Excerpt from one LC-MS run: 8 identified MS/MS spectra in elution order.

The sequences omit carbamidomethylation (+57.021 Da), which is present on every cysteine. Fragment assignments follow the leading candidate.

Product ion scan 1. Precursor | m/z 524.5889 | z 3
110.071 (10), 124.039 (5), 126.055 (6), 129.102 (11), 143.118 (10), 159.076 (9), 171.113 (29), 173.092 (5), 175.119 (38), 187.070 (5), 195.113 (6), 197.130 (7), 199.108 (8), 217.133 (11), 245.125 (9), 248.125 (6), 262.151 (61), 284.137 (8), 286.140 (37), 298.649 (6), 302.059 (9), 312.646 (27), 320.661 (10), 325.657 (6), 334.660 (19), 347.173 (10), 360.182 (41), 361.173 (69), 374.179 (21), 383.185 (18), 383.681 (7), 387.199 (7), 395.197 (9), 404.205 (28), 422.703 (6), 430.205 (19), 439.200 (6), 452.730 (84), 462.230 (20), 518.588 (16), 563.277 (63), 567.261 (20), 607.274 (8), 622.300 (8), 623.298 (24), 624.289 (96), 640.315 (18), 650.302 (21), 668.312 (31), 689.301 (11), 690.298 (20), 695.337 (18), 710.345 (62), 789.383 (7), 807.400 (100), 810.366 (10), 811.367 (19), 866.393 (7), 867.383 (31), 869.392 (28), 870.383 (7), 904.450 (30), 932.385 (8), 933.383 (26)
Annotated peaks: 110.071 is immonium H, 159.076 is b2, 171.113 is int TP-28, 173.092 is int TA, 175.119 is y1, 195.113 is int PP, 199.108 is int TP, 245.125 is y2-17, 262.151 is y2, 284.137 is b5^2, 325.657 is b6-18^2, 334.660 is b6^2, 374.179 is b7-18^2, 383.185 is b7^2, 395.197 is y7-18^2, 404.205 is y7^2, 422.703 is b8-18^2, 430.205 is b4, 452.730 is y8^2, 462.230 is y4, 518.588 is precursor-18^3, 563.277 is y5, 567.261 is b5, 640.315 is a6, 650.302 is b6-18, 668.312 is b6, 710.345 is y6, 789.383 is y7-18, 807.400 is y7, 904.450 is y8
Assignment: TGDRHTPPFTAESR
P(correct): 99%

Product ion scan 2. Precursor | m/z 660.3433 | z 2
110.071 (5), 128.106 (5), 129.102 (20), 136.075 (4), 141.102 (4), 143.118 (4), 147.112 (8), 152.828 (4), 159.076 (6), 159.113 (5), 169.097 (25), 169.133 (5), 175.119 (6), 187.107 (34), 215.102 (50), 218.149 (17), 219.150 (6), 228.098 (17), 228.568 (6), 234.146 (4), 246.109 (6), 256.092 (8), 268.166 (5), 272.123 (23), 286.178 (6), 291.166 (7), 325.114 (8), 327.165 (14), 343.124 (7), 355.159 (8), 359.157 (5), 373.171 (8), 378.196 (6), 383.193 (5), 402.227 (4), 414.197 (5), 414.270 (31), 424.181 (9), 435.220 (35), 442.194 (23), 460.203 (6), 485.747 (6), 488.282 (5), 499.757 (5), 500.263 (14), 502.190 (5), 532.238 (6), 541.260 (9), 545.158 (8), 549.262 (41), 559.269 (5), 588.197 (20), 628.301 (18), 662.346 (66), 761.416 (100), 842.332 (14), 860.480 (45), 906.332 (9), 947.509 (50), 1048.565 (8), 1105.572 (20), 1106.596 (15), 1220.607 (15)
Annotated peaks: 129.102 is y1-18, 147.112 is y1, 159.076 is int GT, 187.107 is a2, 215.102 is b2, 228.098 is int GTS-18, 234.146 is y2, 246.109 is int GTS, 268.166 is int SVV-18, 272.123 is b3, 286.178 is int SVV, 291.166 is y3, 355.159 is b4-18, 373.171 is b4, 378.196 is y4, 435.220 is y5, 442.194 is b5-18, 460.203 is b5, 532.238 is y6-17, 541.260 is b6-18, 549.262 is y6, 559.269 is b6, 662.346 is y7, 761.416 is y8, 860.480 is y9, 947.509 is y10, 1048.565 is y11, 1105.572 is y12, 1220.607 is y13
Assignment: VDGTSVVLNGSGSK
P(correct): 99%

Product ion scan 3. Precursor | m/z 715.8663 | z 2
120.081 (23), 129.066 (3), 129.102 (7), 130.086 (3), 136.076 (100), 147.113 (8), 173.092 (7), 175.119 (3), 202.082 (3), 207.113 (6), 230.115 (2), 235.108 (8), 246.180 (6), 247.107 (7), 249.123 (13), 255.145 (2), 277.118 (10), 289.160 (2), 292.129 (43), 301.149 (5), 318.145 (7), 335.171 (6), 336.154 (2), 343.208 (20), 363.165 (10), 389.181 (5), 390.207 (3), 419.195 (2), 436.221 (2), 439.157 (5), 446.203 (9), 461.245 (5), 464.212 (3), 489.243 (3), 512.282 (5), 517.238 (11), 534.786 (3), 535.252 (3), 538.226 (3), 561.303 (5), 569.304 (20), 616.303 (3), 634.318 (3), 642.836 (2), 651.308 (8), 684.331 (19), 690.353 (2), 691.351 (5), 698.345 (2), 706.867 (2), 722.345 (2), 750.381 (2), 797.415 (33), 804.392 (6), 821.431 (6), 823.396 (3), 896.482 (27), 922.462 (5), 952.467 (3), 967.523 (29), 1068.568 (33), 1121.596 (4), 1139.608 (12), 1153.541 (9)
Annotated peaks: 129.066 is b2, 129.102 is y1-18, 130.086 is y1-17, 136.076 is immonium Y, 147.113 is y1, 173.092 is int AT, 207.113 is int AY-28, 235.108 is int AY, 246.180 is y2, 292.129 is b3, 318.145 is int YAT-18, 335.171 is a4, 336.154 is int YAT, 363.165 is b4, 390.207 is y7-18^2, 436.221 is a5, 439.157 is int DGHE, 446.203 is b5-18, 464.212 is b5, 512.282 is y4, 517.238 is b6-18, 534.786 is y10^2, 535.252 is b6, 561.303 is y11-18^2, 569.304 is y5, 616.303 is b7-18, 634.318 is b7, 642.836 is y12-18^2, 684.331 is y6, 706.867 is precursor-18^2, 797.415 is y7, 896.482 is y8, 967.523 is y9, 1068.568 is y10, 1121.596 is y11-18, 1139.608 is y11
Assignment: GAYATAVIDGHEVK
P(correct): 99%

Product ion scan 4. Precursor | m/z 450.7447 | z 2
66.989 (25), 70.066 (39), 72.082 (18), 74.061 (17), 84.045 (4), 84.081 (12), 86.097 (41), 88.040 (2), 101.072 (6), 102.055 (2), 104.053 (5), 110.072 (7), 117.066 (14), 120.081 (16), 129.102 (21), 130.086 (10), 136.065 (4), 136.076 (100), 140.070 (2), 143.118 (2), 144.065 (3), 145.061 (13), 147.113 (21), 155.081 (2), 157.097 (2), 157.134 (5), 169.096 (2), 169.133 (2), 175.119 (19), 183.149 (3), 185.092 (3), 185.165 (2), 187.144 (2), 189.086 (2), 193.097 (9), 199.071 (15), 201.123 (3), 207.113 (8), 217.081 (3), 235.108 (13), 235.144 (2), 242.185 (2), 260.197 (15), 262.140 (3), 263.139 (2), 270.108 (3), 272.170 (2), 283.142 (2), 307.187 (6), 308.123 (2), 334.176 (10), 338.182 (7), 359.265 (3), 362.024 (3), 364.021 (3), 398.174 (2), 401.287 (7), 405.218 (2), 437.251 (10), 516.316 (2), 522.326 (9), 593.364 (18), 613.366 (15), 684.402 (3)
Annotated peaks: 72.082 is immonium V, 84.081 is immonium K-17, 86.097 is immonium L/I, 117.066 is a2, 129.102 is y1-18, 130.086 is y1-17, 136.076 is immonium Y, 145.061 is b2, 147.113 is y1, 207.113 is int YA-28, 235.108 is int YA, 235.144 is int YV-28, 242.185 is y2-18, 260.197 is y2, 263.139 is int YV, 308.123 is b3, 334.176 is int AYV, 359.265 is y3, 398.174 is int YAY, 522.326 is y4, 593.364 is y5
Assignment: SGYAYVLK
P(correct): 99%

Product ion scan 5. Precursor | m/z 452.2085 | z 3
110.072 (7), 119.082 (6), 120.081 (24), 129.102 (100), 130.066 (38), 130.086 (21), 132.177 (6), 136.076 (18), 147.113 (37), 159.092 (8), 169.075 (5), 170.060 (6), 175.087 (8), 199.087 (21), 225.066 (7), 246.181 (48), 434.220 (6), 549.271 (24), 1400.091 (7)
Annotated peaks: 120.081 is immonium F, 129.102 is y1-18, 130.086 is y1-17, 147.113 is y1, 159.092 is immonium W, 246.181 is y2, 549.271 is y5
Assignment: NWDDFKGMDVK
P(correct): 90%

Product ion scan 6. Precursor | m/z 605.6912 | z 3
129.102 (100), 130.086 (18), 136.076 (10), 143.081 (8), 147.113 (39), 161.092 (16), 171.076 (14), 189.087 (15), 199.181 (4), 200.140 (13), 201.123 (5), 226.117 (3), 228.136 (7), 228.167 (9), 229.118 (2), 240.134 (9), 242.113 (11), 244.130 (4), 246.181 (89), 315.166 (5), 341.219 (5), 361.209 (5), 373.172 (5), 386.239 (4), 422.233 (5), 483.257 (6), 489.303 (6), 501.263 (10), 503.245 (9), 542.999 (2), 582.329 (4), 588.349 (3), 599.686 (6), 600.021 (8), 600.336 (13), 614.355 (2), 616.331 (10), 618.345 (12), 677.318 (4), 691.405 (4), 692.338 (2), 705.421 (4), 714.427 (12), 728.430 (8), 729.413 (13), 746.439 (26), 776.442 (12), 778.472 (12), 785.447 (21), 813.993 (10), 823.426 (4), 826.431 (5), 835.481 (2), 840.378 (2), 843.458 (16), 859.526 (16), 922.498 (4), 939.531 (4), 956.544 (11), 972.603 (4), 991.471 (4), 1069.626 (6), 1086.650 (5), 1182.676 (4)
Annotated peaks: 229.118 is y4-17^2, 422.233 is y8^2, 599.686 is precursor-18^3, 600.021 is precursor-17^3, 691.405 is b6, 729.413 is y7, 776.442 is b15-18^2, 785.447 is b15^2, 826.431 is y8-17, 843.458 is y8, 859.526 is b8, 939.531 is y9-17, 956.544 is y9, 972.603 is b9, 1069.626 is b10-17, 1086.650 is b10
Assignment: [Acetyl]-RPKPVAAPINALADLAR
P(correct): 85%

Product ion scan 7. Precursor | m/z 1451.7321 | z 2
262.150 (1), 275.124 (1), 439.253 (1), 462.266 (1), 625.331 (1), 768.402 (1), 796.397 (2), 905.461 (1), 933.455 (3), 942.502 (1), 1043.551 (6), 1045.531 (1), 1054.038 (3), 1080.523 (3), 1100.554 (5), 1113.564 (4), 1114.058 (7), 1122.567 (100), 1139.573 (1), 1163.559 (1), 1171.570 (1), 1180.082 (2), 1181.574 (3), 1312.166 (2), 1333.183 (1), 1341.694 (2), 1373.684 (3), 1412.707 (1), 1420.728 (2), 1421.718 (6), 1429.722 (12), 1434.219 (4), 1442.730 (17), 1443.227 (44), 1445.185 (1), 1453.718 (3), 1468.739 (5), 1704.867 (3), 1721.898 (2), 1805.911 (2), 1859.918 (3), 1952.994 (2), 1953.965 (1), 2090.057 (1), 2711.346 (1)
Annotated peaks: 262.150 is y2, 275.124 is int HH, 439.253 is int PLLD, 462.266 is y4, 625.331 is y5, 768.402 is a7, 796.397 is b7, 905.461 is a8, 933.455 is b8, 942.502 is y8, 1043.551 is y9, 1045.531 is y19-17^2, 1054.038 is y19^2, 1080.523 is b9, 1113.564 is y20-18^2, 1114.058 is y20-17^2, 1122.567 is y20^2, 1139.573 is b21^2, 1163.559 is b10-18, 1171.570 is y21-17^2, 1180.082 is y21^2, 1181.574 is b10, 1312.166 is b24-18^2, 1333.183 is y24-17^2, 1341.694 is y24^2, 1442.730 is precursor-18^2, 1443.227 is precursor-17^2, 1468.739 is y14, 1704.867 is y16-17, 1721.898 is y16, 1805.911 is y17-17, 1859.918 is b17, 1952.994 is y18-17, 2090.057 is y19-17
Assignment: GYPLLDHHFTPRPGAAETAFVYSISR
P(correct): 99%

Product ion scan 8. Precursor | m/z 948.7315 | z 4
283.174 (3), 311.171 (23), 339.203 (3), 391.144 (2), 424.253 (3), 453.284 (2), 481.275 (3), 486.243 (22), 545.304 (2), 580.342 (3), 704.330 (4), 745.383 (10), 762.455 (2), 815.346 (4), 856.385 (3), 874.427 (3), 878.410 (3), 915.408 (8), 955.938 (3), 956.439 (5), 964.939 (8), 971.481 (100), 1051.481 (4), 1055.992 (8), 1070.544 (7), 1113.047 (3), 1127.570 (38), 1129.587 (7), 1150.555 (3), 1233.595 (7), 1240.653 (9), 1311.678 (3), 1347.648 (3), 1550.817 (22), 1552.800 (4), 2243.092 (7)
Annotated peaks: 311.171 is int PAAA, 391.144 is int STSD, 424.253 is int PAAAI, 481.275 is int PAAAIG, 486.243 is y8^2, 545.304 is y4, 745.383 is y6, 874.427 is y7, 878.410 is b9, 915.408 is b20^2, 955.938 is b21-18^2, 956.439 is b21-18^2 isotope, 964.939 is b21^2, 971.481 is y8, 1055.992 is b23-18^2, 1070.544 is y9, 1127.570 is y10, 1240.653 is y11, 1550.817 is y15
Assignment: SISTSDSTVPHTGGTASGEGVVTIPAAAIGVPEAEQLER
P(correct): 90%

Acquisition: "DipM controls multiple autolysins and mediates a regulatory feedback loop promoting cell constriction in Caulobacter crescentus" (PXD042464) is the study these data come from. Sample from Caulobacter vibrioides. The study maps protein interaction partners of the cell-division regulator DipM and its autolysin targets in Caulobacter crescentus by crosslinking co-immunoprecipitation and mass spectrometry. These runs belong to the SdpA-FLAG bait experiment, in which the FLAG-tagged lytic transglycosylase SdpA is compared with an untagged SdpA control strain. Experimental condition: strain: NA1000 derivative; material: cells; extract: anti-FLAG co-immunoprecipitation after formaldehyde crosslinking. Protease: trypsin. Spectra from Q Exactive Plus, fragmentation method HCD.